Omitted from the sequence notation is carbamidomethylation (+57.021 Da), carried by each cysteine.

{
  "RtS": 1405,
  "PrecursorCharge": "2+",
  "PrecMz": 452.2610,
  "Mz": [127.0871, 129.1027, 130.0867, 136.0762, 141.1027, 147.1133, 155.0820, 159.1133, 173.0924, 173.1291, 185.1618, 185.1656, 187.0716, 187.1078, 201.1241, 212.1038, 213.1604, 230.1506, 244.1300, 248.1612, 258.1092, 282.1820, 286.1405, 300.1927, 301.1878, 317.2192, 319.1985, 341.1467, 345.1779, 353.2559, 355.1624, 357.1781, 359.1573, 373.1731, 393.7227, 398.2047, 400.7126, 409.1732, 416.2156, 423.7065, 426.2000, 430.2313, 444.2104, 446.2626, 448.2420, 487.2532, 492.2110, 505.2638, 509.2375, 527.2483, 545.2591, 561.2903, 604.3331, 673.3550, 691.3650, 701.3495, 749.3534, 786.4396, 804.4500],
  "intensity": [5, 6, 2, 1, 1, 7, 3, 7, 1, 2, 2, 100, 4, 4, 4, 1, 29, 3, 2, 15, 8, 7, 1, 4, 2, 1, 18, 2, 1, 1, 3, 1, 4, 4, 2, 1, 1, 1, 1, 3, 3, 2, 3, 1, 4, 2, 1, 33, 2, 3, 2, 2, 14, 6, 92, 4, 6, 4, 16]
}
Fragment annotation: 147.1133 = y1 +K, 248.1612 = y2 +T, 319.1985 = y3 +A, 448.2420 = y4 +E, 505.2638 = y5 +G, 604.3331 = y6 +V, 691.3650 = y7 +S, 804.4500 = y8 +L, 213.1604 = b2 +VL, 300.1927 = b3 +S, 129.1027 = y1-H2O, 130.0867 = y1-NH3, 230.1506 = y2-H2O, 301.1878 = y3-H2O, 430.2313 = y4-H2O, 487.2532 = y5-H2O, 244.1300 = y5-H2O 2+, 673.3550 = y7-H2O, 786.4396 = y8-H2O, 393.7227 = y8-H2O 2+, 282.1820 = b3-H2O, 185.1656 = a2, 155.0820 = AT-H2O internal, 159.1133 = SV-CO internal, 173.0924 = AT internal, 173.1291 = LS-CO internal, 187.0716 = GE internal, 187.1078 = SV internal, 201.1241 = LS internal, 258.1092 = GEA internal, 286.1405 = VGE internal, 357.1781 = VGEA internal, 359.1573 = GEAT internal, 373.1731 = SVGE internal
Proposed sequence: VLSVGEATK
How sure: 99%
Mods: none
Matched intensity: 88%
Protein match: Ketol-acid reductoisomerase (NADP(+)) (ilvC, A0AA86AKT8)
Protein positions: 65-73
Order taken from the database: none

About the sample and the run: Species listed for the study: Sulfurospirillum multivorans and Sulfurospirillum cavolei NBRC 109482. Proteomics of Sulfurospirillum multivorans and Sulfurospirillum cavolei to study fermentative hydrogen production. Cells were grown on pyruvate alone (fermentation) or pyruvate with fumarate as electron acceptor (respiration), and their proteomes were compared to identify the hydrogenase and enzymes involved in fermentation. Proteins were subjected to digestion with trypsin. Run on Orbitrap Fusion, fragmented with HCD.